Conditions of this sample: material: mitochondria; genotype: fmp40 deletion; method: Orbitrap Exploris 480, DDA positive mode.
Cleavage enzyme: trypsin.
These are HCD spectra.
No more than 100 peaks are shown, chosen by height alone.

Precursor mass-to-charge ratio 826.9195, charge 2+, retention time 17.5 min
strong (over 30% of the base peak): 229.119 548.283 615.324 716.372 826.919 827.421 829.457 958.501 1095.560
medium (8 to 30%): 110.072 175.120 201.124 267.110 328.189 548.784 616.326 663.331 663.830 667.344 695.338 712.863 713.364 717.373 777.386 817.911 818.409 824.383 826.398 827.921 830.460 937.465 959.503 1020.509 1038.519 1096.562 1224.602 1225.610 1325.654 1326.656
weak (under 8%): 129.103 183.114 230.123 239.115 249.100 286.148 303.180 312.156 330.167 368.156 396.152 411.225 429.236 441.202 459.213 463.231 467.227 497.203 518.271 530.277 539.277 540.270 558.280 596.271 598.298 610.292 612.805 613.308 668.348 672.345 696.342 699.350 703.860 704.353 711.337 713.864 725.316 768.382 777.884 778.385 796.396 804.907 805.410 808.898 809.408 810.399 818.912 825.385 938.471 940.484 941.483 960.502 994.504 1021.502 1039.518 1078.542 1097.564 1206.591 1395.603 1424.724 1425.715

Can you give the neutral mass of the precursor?
Neutral mass = 2 × (m/z − 1.00728) = 1651.824 Da.

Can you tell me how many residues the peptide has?
Residues: 14.

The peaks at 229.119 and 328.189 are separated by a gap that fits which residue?
Measured gap 99.070 versus residue mass 99.068: a match to valine (V).

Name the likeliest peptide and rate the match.
  VEVTEHELTPSQQR 0.99

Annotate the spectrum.
826.919 = p(2+); 827.421 = p(2+) iso1; 615.324 = y5; 958.501 = y8; 829.457 = y7; 1095.560 = y9; 716.372 = y6; 229.119 = b2; 548.283 = y9(2+); 824.383 = b7; 1096.562 = y9 iso1; 959.503 = y8 iso1; 1325.654 = y11; 1224.602 = y10; 712.863 = y12(2+); 695.338 = b6; 663.331 = y11(2+); 830.460 = y7 iso1; 201.124 = a2; 827.921 = p(2+) iso2; 548.784 = y9(2+) iso1; 110.072 = Imm-H; 713.364 = y12(2+) iso1; 616.326 = y5 iso1; 1038.519 = b9; 717.373 = y6 iso1; 937.465 = b8; 817.911 = p-H2O(2+); 1326.656 = y11 iso1; 267.110 = internal EH; 328.189 = b3; 667.344 = a6; 175.120 = y1; 1225.610 = y10 iso1; 663.830 = y11(2+) iso1; 818.409 = p-H2O(2+) iso1; 1020.509 = b9-H2O; 777.386 = y13(2+); 825.385 = b7 iso1; 598.298 = y5-NH3; 777.884 = y13(2+) iso1; 540.270 = b5-H2O; 938.471 = b8 iso1; 411.225 = b4-H2O; 1424.724 = y12; 429.236 = b4; 558.280 = b5; 940.484 = y8-H2O; 368.156 = internal TEH; 312.156 = internal EVT-H2O; 330.167 = internal EVT; 1039.518 = b9 iso1; 303.180 = y2; 696.342 = b6 iso1; 497.203 = internal TEHE; 459.213 = internal EVTE; 612.805 = y10(2+); 230.123 = b2 iso1; 703.860 = y12-H2O(2+); 396.152 = internal EHE; 818.912 = p-H2O(2+) iso2; 613.308 = y10(2+) iso1; 1097.564 = y9 iso2; 249.100 = internal EH-H2O; 668.348 = a6 iso1; 518.271 = y4; 941.483 = y8-H2O iso1; 467.227 = internal VTEH; 699.350 = y6-NH3; 239.115 = internal EH-CO; 768.382 = y13-H2O(2+); 960.502 = y8 iso2; 713.864 = y12(2+) iso2; 1206.591 = y10-H2O; 1078.542 = y9-NH3; 778.385 = y13(2+) iso2; 539.277 = y9-H2O(2+)

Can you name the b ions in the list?
b2, b3, b4, b5, b6, b7, b8 and b9.

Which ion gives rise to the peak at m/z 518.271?
m/z 518.271 is labelled y4, which refers to the last 4 residues (SQQR), charge 1+.

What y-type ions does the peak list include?
y1, y2, y4, y5, y6, y7, y8, y9, y10, y11, y12 and y13.

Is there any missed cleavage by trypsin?
No, none.